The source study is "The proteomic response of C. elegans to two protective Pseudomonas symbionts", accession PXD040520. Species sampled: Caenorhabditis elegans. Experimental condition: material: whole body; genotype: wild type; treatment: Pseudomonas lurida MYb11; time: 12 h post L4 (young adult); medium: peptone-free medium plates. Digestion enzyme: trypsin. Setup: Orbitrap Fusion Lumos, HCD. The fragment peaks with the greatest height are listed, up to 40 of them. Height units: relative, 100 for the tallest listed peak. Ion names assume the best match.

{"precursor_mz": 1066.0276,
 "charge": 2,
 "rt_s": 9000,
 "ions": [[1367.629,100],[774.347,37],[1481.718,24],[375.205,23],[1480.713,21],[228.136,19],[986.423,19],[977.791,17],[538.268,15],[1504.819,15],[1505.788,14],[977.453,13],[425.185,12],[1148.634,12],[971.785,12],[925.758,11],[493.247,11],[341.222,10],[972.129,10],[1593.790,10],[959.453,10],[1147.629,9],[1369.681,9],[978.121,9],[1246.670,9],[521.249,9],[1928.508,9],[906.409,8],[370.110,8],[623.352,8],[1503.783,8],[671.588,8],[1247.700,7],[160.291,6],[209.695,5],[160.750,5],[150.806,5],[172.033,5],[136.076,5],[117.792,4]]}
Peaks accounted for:
- 136.076: immonium Y
- 228.136: b_2
- 375.205: b_3
- 425.185: NFY internal
- 538.268: b_4
- 774.347: y_6
- 986.423: y_8
- 1367.629: y_12
- 1480.713: y_13
- 1481.718: y_13 isotope
- 1593.790: y_14
Best candidate: LNFYILPVANPDGYEYSR
ID confidence: 90%
Could also be: none
Molecular formula: C100H143N23O29 | Theoretical neutral mass: 2130.0422 Da | Error: -0.7 ppm | Bond coverage: 7 of 17 | Measured neutral mass: 2130.041 Da